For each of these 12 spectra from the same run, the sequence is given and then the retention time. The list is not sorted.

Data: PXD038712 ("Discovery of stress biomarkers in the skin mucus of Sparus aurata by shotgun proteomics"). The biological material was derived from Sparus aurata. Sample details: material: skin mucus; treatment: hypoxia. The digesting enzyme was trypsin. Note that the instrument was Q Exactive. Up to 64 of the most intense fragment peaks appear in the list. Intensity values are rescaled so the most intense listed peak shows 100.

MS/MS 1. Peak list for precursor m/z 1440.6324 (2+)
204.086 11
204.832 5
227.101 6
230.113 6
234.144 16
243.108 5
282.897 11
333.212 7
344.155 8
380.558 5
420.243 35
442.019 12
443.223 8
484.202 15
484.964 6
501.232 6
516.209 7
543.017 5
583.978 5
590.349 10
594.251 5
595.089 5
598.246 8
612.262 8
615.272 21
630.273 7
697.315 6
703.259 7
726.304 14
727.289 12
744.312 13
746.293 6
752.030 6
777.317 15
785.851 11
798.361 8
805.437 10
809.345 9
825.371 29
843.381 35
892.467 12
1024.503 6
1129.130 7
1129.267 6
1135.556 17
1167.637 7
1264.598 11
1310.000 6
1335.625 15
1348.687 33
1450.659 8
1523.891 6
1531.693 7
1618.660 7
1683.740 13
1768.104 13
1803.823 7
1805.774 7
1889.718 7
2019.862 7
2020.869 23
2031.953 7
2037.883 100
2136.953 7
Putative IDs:
- EVGDTQNVPEETMDAENESSQAVSVSK - 99%
Interpreted peaks:
227.101,PE internal
230.113,TQ internal
234.144,y2
243.108,QN internal
333.212,y3
344.155,TQN internal
420.243,y4
443.223,TQNV internal
484.202,b5-H2O
590.349,y6
612.262,b6-H2O
630.273,b6
703.259,PEETMD internal
726.304,b7-H2O
727.289,b7-NH3
744.312,b7
805.437,y8
825.371,b8-H2O
843.381,b8
892.467,y9
1135.556,y11
1264.598,y12
1335.625,y13
1450.659,y14
2019.862,y19-H2O
2020.869,y19-NH3
2037.883,y19
2136.953,y20
Retention time: 81.3 min

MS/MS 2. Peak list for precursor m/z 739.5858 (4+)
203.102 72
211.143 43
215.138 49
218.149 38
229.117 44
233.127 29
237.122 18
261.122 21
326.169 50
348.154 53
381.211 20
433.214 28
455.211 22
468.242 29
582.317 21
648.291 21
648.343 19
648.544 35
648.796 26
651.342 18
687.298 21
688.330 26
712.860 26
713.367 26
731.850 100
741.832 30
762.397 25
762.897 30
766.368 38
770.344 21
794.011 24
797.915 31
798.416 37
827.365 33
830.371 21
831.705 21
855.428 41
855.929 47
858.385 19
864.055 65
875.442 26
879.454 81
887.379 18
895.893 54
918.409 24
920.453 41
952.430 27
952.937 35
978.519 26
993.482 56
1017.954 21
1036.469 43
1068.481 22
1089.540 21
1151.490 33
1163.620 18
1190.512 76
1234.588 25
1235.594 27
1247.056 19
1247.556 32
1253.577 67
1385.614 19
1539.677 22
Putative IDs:
- TTYPIDETMIHNGPPHDSNFGYSYAK - 99%
Interpreted peaks:
203.102,b2
218.149,y2
326.169,PID internal
348.154,b3-H2O
381.211,y3
455.211,PIDE internal
468.242,y4
648.291,y23 4+
648.544,y23 4+ M+1
648.796,y23 4+ M+2
687.298,PIDETM internal
688.330,y6
741.832,y13 2+
770.344,y14 2+
794.011,y21 3+
827.365,y15 2+
831.705,y22 3+
864.055,y23 3+
887.379,y16-NH3 2+
895.893,y16 2+
918.409,y24 3+
952.430,y17 2+
952.937,y17 2+ M+1
1017.954,y18 2+
1036.469,y9
1068.481,y19 2+
1151.490,y10
1190.512,y21 2+
1247.056,y22 2+
1247.556,y22 2+ M+1
1385.614,y12
1539.677,y14
Retention time: 95.3 min

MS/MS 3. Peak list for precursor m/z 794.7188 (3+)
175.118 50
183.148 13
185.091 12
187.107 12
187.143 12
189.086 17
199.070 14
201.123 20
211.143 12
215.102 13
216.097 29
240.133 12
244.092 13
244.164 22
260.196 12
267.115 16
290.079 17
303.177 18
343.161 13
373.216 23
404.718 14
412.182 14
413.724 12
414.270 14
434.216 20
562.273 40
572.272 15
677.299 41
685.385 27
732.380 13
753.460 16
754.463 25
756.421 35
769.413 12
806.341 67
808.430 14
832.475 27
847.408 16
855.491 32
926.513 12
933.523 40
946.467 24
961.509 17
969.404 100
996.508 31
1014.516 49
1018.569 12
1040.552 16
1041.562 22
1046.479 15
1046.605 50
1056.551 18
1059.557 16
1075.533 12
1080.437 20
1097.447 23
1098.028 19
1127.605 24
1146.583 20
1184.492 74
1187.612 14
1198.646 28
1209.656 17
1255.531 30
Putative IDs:
- STPLRDVTGSLASQYEDQMQR - 99%
Interpreted peaks:
175.118,y1
183.148,PL-CO internal
187.107,DV-CO internal
189.086,b2
201.123,VT internal
211.143,PL internal
215.102,DV internal
216.097,SQ internal
244.092,DQ internal
303.177,y2
434.216,y3
562.273,y4
677.299,y5
769.413,b7
806.341,y6
969.404,y7
996.508,b10-H2O
1014.516,b10
1080.437,y8-NH3
1127.605,b11
1184.492,y9
1198.646,b12
1255.531,y10
Retention time: 105.6 min

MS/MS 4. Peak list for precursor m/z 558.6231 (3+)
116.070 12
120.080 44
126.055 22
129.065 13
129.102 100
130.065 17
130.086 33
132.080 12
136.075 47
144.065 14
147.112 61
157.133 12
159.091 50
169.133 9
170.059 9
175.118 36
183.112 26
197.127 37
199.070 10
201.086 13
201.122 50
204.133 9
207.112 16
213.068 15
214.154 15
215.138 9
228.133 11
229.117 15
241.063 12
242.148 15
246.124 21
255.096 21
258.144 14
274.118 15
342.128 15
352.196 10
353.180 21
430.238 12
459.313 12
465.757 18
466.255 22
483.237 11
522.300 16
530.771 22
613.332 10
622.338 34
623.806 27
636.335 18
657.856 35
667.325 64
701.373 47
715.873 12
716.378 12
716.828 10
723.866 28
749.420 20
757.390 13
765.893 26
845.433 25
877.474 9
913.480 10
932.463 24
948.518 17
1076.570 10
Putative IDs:
- (ac)-TESAEAIAADVDRKR - 90%
Interpreted peaks:
116.070,a1
144.065,b1
175.118,y1
255.096,b2-H2O
342.128,b3-H2O
430.238,y7 2+
459.313,y3
465.757,y8 2+
522.300,y9 2+
613.332,y11-H2O 2+
622.338,y11 2+
657.856,y12 2+
701.373,y13 2+
765.893,y14 2+
913.480,y8-NH3
Retention time: 69.6 min

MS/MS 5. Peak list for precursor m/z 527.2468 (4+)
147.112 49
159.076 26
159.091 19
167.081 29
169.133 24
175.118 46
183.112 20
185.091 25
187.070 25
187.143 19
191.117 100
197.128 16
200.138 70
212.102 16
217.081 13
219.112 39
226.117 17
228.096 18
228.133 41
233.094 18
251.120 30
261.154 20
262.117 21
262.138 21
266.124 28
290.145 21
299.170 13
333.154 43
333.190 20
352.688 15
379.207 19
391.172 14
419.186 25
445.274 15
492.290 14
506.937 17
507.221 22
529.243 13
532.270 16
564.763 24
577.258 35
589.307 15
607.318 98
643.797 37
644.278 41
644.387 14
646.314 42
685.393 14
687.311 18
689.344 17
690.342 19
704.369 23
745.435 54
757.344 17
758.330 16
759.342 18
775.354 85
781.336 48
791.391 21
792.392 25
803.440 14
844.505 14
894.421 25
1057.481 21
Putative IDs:
- AFNLADTSGTAYIHHNMDK - 99%
Interpreted peaks:
147.112,y1
191.117,a2
219.112,b2
262.138,y2
299.170,NLA internal
333.154,b3
391.172,y6 2+
507.221,y4
529.243,y8 2+
564.763,y9 2+
643.797,y11 2+
644.278,y5
687.311,y12 2+
781.336,y6
894.421,y7
1057.481,y8
Retention time: 78.4 min

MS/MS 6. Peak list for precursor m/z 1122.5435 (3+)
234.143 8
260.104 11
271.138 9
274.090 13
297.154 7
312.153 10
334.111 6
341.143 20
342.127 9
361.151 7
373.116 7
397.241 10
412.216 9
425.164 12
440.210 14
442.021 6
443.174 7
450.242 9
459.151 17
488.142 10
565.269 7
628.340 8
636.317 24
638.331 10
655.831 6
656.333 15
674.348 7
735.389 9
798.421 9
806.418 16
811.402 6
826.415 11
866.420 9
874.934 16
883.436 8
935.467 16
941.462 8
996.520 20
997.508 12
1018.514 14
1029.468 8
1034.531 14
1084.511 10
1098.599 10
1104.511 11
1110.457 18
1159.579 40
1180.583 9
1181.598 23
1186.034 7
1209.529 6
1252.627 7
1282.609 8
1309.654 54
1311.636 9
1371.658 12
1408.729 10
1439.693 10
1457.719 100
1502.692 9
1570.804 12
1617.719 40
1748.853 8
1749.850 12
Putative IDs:
- GYIANLGHGLYPDMDPENVGAFVEAVHQHSK - 99%
Interpreted peaks:
234.143,y2
271.138,NVG internal
341.143,PEN internal
342.127,DPE internal
440.210,PENV internal
459.151,PDMD internal
636.317,y5
735.389,y6
798.421,a8
806.418,y7
826.415,b8
874.934,y16 2+
883.436,b9
935.467,y8
996.520,b10
1034.531,y9
1159.579,b11
1181.598,y10
1252.627,y11
1309.654,y12
1371.658,b13
1408.729,y13
1502.692,b14
1617.719,b15
1748.853,y16
1749.850,y16 M+1
Looks chimeric with: MQTVTLIPGDGIGPEISSAVMK, 2+, precursor 1122.59. Ions: b2 260.104, b3 361.151, b6 674.348, y10 1018.514, y15 1457.719, y16 1570.804
Retention time: 141.5 min

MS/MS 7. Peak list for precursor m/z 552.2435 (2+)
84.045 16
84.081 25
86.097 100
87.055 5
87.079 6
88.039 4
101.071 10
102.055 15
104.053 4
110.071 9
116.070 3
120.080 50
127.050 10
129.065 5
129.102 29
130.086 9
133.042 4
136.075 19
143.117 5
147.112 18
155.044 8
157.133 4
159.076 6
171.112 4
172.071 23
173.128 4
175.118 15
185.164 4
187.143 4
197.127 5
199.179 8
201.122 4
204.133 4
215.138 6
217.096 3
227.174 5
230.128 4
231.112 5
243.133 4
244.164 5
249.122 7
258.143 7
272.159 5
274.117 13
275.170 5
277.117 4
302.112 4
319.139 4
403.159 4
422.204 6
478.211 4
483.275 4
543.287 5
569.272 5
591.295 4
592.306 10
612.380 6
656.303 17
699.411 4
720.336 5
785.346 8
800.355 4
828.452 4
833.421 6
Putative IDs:
- GNFESFM(ox)QK - 99%
Interpreted peaks:
84.045,imm(E-H2O)
84.081,imm(K-NH3)
87.055,imm(N)
101.071,imm(Q)
102.055,imm(E)
104.053,imm(M)
120.080,imm(F)
129.102,y1-H2O
130.086,y1-NH3
147.112,y1
155.044,b2-NH3
172.071,b2
258.143,y2-NH3
275.170,y2
302.112,b3-NH3
319.139,b3
422.204,y3
569.272,y4
592.306,y5-CH4SO
656.303,y5
785.346,y6
Retention time: 68.1 min

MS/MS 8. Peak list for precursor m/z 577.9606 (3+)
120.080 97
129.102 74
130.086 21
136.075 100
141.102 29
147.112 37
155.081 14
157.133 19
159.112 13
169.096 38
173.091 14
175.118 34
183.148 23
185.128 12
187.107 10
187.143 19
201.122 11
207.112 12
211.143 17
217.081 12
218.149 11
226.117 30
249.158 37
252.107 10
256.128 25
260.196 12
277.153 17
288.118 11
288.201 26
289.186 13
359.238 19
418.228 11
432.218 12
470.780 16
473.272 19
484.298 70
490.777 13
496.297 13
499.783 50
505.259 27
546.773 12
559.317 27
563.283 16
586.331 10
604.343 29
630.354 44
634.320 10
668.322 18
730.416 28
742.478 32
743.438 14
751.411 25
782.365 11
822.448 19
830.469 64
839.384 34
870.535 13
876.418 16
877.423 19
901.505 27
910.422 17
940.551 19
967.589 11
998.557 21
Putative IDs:
- KFNTLFAAGNYSEAAK - 99%
Interpreted peaks:
120.080,imm(F)
129.102,y1-H2O
130.086,y1-NH3
136.075,imm(Y)
147.112,y1
201.122,y2-NH3
218.149,y2
288.118,SEA internal
289.186,y3
418.228,y4
505.259,y5
586.331,b5-H2O
604.343,b5
668.322,y6
751.411,b6
782.365,y7
822.448,b7
839.384,y8
910.422,y9
Retention time: 81.6 min

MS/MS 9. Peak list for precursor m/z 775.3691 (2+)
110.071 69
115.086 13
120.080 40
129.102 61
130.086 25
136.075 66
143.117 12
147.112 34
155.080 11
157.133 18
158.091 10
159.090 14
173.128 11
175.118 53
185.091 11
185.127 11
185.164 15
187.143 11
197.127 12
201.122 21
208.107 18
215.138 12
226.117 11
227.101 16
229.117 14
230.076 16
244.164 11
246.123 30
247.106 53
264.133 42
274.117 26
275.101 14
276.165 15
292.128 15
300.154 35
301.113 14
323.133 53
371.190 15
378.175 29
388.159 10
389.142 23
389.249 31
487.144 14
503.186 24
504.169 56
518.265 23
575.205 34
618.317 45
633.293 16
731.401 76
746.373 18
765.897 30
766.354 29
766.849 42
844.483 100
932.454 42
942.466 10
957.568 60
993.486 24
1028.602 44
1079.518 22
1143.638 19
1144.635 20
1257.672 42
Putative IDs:
- QPNMFWIDSQQR - 90%
Interpreted peaks:
120.080,imm(F)
158.091,y1-NH3
159.090,imm(W)
175.118,y1
208.107,b2-H2O
226.117,b2
323.133,b3-NH3
518.265,y4
633.293,y5
746.373,y6
766.354,p-H2O 2+
766.849,p-NH3 2+
932.454,y7
1079.518,y8
Looks chimeric with: QYNDALLINDTLR, 2+, precursor 774.90. Ions: b2 292.128, y3 389.249, y5 618.317, y6 731.401, y7 844.483, y8 957.568, y9 1028.602, y10 1143.638, y11 1257.672
Retention time: 102.3 min

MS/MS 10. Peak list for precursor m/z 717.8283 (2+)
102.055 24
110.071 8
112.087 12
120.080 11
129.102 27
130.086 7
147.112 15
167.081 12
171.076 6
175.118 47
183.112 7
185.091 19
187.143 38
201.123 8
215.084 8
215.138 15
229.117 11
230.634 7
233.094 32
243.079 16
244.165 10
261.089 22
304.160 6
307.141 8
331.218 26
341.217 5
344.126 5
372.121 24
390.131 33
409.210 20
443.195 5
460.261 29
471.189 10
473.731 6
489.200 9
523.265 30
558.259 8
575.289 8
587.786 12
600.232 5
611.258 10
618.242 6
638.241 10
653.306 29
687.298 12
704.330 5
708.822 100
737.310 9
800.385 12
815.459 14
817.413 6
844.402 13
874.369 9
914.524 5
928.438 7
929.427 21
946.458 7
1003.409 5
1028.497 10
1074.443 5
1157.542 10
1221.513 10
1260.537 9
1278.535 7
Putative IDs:
- EMEVELEDERR - 99%
Interpreted peaks:
102.055,a1
112.087,imm(R-NH3)
175.118,y1
201.123,EV-CO internal
229.117,EV internal
233.094,a2
243.079,b2-H2O
261.089,b2
331.218,y2
372.121,b3-H2O
390.131,b3
409.210,y6 2+
460.261,y3
471.189,b4-H2O
473.731,y7 2+
489.200,b4
523.265,y8 2+
558.259,y4-NH3
575.289,y4
587.786,y9 2+
600.232,b5-H2O
618.242,b5
653.306,y10 2+
687.298,y5-NH3
704.330,y5
708.822,p-H2O 2+
800.385,y6-NH3
817.413,y6
928.438,y7-H2O
929.427,y7-NH3
946.458,y7
1028.497,y8-NH3
1157.542,y9-NH3
1260.537,b10
Looks chimeric with: TIFAEHVSDEC(cam)K, 2+, precursor 718.33. Ions: y1 147.112, b2 215.138, y2 307.141, y5 638.241, y6 737.310, y7 874.369, y8 1003.409, y9 1074.443, y10 1221.513
Retention time: 39.8 min

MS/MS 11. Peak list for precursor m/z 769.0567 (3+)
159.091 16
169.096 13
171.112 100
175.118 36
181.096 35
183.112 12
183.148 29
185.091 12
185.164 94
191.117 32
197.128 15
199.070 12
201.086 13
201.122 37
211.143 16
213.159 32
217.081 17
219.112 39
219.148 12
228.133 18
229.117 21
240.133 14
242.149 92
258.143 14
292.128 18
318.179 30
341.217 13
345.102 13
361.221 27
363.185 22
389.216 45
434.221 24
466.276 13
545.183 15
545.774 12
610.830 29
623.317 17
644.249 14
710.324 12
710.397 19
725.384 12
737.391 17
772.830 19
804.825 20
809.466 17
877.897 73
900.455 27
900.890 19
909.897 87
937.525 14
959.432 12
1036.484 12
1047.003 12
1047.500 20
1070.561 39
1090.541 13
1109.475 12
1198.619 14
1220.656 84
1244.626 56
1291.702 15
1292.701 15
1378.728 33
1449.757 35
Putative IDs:
- IVGGDDAEVASAPWQVMLYKR - 99%
Interpreted peaks:
159.091,imm(W)
175.118,y1
185.164,a2
213.159,b2
240.133,VAS-H2O internal
258.143,VAS internal
345.102,GGDD internal
466.276,y3
610.830,y9 2+
710.397,y5
725.384,y12 2+
809.466,y6
937.525,y7
1047.003,y19 2+
1047.500,y19 2+ M+1
1220.656,y9
1291.702,y10
1292.701,y10 M+1
1378.728,y11
1449.757,y12
Retention time: 127.2 min

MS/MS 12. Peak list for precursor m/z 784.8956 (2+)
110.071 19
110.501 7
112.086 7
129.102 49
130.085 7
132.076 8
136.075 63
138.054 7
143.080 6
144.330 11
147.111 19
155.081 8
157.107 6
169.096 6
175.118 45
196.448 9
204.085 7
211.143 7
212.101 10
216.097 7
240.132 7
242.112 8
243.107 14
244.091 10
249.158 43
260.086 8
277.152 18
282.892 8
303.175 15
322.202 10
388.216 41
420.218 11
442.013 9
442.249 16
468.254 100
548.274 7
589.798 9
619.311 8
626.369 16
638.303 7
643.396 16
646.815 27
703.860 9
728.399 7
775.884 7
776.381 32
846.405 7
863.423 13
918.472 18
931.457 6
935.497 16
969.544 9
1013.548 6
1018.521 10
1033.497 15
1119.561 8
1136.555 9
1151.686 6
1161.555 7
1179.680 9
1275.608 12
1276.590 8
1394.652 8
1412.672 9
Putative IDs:
- YLNQDYEALRQR - 99%
Interpreted peaks:
112.086,imm(R-NH3)
136.075,imm(Y)
157.107,y1-H2O
175.118,y1
216.097,QD-CO internal
243.107,NQ internal
244.091,QD internal
249.158,a2
277.152,b2
303.175,y2
442.249,y3-NH3
468.254,y7 2+
589.798,y9 2+
626.369,y5-NH3
638.303,y10-NH3 2+
643.396,y5
646.815,y10 2+
775.884,p-H2O 2+
776.381,p-NH3 2+
918.472,y7-NH3
935.497,y7
1033.497,y8-NH3
1161.555,y9-NH3
1275.608,y10-NH3
1394.652,b11
Retention time: 50.3 min